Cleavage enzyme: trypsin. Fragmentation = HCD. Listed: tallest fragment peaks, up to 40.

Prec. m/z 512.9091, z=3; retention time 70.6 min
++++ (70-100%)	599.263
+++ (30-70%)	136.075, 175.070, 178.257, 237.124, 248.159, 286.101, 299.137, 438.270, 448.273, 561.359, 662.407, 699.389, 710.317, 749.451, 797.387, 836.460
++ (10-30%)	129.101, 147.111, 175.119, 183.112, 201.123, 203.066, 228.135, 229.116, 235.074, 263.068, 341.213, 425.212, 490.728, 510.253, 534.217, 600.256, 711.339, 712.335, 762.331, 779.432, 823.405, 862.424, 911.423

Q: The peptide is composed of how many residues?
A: It has 14 residues.

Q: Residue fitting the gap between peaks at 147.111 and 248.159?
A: Gap 101.048: threonine (T), residue mass 101.048.

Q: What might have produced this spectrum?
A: DSTYSM(ox)SSTLSLTK - 99%

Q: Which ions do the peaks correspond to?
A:
- 147.111: y(1)
- 248.159: y(2)
- 448.273: y(4)
- 561.359: y(5)
- 662.407: y(6)
- 749.451: y(7)
- 836.460: y(8)
- 711.339: y(13)^2
- 203.066: b(2)
- 129.101: y(1)-18
- 286.101: b(3)-18
- 175.070: a(2)
- 136.075: immonium Y

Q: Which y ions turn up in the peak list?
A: y1, y2, y4, y5, y6, y7, y8 and y13.

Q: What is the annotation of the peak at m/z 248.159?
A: The ion y(2) accounts for m/z 248.159: the last 2 residues (TK), charge 1+.

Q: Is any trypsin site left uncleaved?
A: No missed sites.

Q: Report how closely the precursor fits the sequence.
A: Against the calculated m/z of 512.9081, the error is +1.9 ppm.